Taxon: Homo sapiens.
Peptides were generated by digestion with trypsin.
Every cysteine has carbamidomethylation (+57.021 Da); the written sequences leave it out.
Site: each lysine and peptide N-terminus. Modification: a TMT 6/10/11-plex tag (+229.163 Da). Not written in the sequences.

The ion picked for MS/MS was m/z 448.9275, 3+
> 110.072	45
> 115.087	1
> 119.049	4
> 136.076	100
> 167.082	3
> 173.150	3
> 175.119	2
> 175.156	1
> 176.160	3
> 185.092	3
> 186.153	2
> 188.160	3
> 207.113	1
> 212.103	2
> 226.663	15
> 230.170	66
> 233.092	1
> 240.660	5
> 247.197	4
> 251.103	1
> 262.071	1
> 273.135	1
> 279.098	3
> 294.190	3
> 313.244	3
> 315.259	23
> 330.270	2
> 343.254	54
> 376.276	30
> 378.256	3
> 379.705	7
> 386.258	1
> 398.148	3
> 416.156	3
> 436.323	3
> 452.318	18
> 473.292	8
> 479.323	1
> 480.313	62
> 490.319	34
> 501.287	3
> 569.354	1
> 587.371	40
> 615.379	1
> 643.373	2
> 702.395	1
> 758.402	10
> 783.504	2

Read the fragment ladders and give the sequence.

The neutral mass calculated from the precursor m/z 448.9275 and charge 3+ is 1343.761 Da.

With water plus a proton (19.018) as the starting point, the y ladder from the C-terminus reads:
y1 376.276: +357.258 = K(+229.16)
y2 490.319: +114.043 = N
y3 587.371: +97.052 = P
y4 702.395: +115.024 = D
Final y -> MH+: 642.37 = a gap (residues unknown)

From a start of one proton (1.007), the b ions read from the N-terminal end:
b1 343.254: +342.247 = L/I with the terminal +229.16
b2 480.313: +137.059 = H
b3 643.373: +163.060 = Y
b4 758.402: +115.029 = D
Between the last b ion and the whole peptide (MH+ - H2O): 568.36 = a gap (residues unknown)

We match the spectrum to LHYDPNK, calculated mass 1343.760 Da. Telling L from I takes more than these masses.

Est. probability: 99%
Interpreted peaks: {"376.28": "y1+", "490.32": "y2+", "587.37": "y3+", "294.19": "y3++", "702.40": "y4+", "343.25": "b1+", "480.31": "b2+", "240.66": "b2++", "643.37": "b3+", "758.40": "b4+", "379.71": "b4++", "473.29": "y2-NH3+", "315.26": "a1+", "452.32": "a2+", "615.38": "a3+", "212.10": "PN internal", "251.10": "YD-CO internal", "279.10": "YD internal", "416.16": "HYD internal", "110.07": "imm. H", "136.08": "imm. Y", "230.17": "intact tag"}